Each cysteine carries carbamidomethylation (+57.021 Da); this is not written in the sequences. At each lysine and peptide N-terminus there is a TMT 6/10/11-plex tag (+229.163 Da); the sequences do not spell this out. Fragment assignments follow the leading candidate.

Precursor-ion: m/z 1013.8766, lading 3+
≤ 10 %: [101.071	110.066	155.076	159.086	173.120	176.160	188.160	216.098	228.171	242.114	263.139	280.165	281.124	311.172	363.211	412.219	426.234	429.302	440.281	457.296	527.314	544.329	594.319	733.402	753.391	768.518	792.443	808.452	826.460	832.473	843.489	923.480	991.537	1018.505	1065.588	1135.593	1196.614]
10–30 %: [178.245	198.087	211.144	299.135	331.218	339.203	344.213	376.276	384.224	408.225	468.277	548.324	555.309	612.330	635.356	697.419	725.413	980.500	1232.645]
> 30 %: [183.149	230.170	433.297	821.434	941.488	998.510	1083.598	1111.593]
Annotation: 998.510: b8, 433.297: y2, 230.170: whole tag, 1083.598: a9, 941.488: b7, 1111.593: b9, 183.149: internal-IP-CO, 821.434: y5, 635.356: y4, 339.203: internal-PLQ, 211.144: internal-IP, 612.330: b4, 376.276: y1, 697.419: a5, 1232.645: y10, 725.413: b5, 468.277: b2, 548.324: y3, 980.500: b8-H2O, 555.309: b3, 299.135: internal-PGSG, 198.087: internal-QS-H2O, 331.218: b1, 808.452: b6-H2O, 101.071: Q immonium, 363.211: b5^2+, 426.234: internal-PLQS, 991.537: y7, 826.460: b6, 216.098: internal-QS, 923.480: b7-H2O, 1135.593: y9, 412.219: internal-PGSGI, 242.114: internal-PGS, 440.281: a2, 527.314: a3, 594.319: b4-H2O
Best candidate: THSGLTDGIPLQSISAPGSGIWSDGK
Probability: 0.99
Modifications: only the fixed ones
Formula: C128[13C]8H217N33[15N]2O43
Theoretical neutral mass: 3038.6079 Da
From protein: CCR4-NOT transcription complex subunit 1 (CNOT1, A5YKK6)
Organism: Homo sapiens
Precursor neutral mass: 3038.608 Da
Residues whose order the peaks leave open: P10-A16, G18-S19, G20-I21

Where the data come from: The sample analysed here came from Homo sapiens. Conditions of this sample: material: secretome (cell culture supernatant). Digest: trypsin. The measurements were made on Q Exactive.